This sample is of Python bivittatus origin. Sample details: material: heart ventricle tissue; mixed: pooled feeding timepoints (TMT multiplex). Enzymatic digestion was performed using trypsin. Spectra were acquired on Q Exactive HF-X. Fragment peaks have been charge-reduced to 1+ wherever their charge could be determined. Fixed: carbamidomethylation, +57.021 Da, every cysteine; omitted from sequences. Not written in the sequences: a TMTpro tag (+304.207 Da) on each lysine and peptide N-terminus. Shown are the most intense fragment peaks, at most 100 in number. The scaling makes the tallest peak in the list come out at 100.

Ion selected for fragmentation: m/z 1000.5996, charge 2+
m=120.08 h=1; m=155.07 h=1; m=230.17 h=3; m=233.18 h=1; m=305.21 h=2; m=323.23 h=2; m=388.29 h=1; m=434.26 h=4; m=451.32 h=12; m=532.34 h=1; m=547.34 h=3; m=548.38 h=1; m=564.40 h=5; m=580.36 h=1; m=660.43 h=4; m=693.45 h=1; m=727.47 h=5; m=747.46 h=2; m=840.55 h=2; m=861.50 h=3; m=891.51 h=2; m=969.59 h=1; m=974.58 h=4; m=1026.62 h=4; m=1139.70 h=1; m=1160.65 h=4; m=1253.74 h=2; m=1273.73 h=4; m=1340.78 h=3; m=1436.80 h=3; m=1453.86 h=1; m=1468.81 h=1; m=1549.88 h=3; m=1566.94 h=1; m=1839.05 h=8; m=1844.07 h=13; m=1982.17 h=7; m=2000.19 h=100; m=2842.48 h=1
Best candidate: ELLSNLGEIYLK
Confidence: confident, 99%
PTMs: only the fixed ones
Formula: C80[13C]14H156N16[15N]4O26
Monoisotopic mass: 1999.1851 Da
Explained intensity: 79%
Bond coverage: 11 of 11
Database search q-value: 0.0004
Protein match: EH domain-containing protein 1 (LOC103063843, A0A9F2R9T6)
Organism: Python bivittatus
Observed mass: 1999.185 Da
Labelled peaks:
y1	451.32
y2	564.40
y3	727.47
y4	840.55
y5	969.59
y6	1026.62
y7	1139.70
y8	1253.74
y9	1340.78
y10	1453.86
y11	1566.94
b1	434.26
b2	547.34
b3	660.43
b4	747.46
b5	861.50
b6	974.58
b8	1160.65
b9	1273.73
b10	1436.80
b11	1549.88
precursor	2000.19
tag ion	305.21